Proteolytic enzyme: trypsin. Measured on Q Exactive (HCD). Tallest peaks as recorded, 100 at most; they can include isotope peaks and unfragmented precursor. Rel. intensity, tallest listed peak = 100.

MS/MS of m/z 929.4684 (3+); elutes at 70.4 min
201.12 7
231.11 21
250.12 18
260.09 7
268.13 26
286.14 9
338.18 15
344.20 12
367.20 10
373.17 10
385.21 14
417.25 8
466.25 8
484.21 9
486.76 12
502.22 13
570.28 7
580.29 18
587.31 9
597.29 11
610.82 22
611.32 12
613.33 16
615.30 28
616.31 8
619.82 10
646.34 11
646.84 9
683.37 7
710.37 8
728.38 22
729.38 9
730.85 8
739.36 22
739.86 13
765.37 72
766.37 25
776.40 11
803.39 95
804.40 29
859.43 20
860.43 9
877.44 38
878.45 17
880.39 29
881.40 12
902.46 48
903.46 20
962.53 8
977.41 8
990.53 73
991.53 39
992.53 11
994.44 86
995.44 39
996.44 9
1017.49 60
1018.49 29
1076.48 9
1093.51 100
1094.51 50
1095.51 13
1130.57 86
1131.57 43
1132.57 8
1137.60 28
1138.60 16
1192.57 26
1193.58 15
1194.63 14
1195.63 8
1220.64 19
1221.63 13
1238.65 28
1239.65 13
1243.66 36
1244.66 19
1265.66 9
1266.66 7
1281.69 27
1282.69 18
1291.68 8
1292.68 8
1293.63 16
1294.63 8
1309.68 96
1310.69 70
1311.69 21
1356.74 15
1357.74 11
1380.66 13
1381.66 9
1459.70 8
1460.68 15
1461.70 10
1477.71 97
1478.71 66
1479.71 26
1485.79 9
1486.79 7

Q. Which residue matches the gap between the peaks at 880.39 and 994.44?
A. Delta = 114.05; match: asparagine (N) (residue mass 114.04).

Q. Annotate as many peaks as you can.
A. 201.12 = a2, 268.13 = int PST-18, 286.14 = int PST, 338.18 = y2, 385.21 = int PSTV, 486.76 = b8-18^2, 580.29 = y4, 610.82 = b10-18^2, 611.32 = b10-18^2+i, 613.33 = b5, 619.82 = b10^2, 646.34 = b11-18^2, 646.84 = b11-18^2+i, 730.85 = y13-17^2, 739.36 = y13^2, 739.86 = y13^2+i, 765.37 = y6, 766.37 = y6+i, 776.40 = b6, 859.43 = b7-18, 860.43 = b7-18+i, 877.44 = b7, 878.45 = b7+i, 880.39 = y7, 881.40 = y7+i, 962.53 = a8, 977.41 = y8-17, 990.53 = b8, 991.53 = b8+i, 992.53 = b8+2i, 994.44 = y8, 995.44 = y8+i, 996.44 = y8+2i, 1076.48 = y9-17, 1093.51 = y9, 1094.51 = y9+i, 1095.51 = y9+2i, 1137.60 = b9, 1138.60 = b9+i, 1192.57 = y10, 1193.58 = y10+i, 1220.64 = b10-18, 1221.63 = b10-18+i, 1238.65 = b10, 1281.69 = a11, 1282.69 = a11+i, 1291.68 = b11-18, 1292.68 = b11-18+i, 1293.63 = y11, 1294.63 = y11+i, 1309.68 = b11, 1310.69 = b11+i, 1311.69 = b11+2i, 1380.66 = y12, 1381.66 = y12+i, 1459.70 = y13-18, 1460.68 = y13-17, 1461.70 = y13-17+i, 1477.71 = y13, 1478.71 = y13+i, 1479.71 = y13+2i

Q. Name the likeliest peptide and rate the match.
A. DIRLDYTLFTAPSTVVNDGQNQYR - 90%
Apparently also in the isolation window: GSDIELILDVPSSDLER (2+, m/z 929.47): 260.09 = b3, 373.17 = b4, 417.25 = y3, 502.22 = b5, 615.30 = b6, 728.38 = b7, 803.39 = y7, 902.46 = y8, 1017.49 = y9, 1130.57 = y10, 1239.65 = b12, 1243.66 = y11, 1356.74 = y12, 1485.79 = y13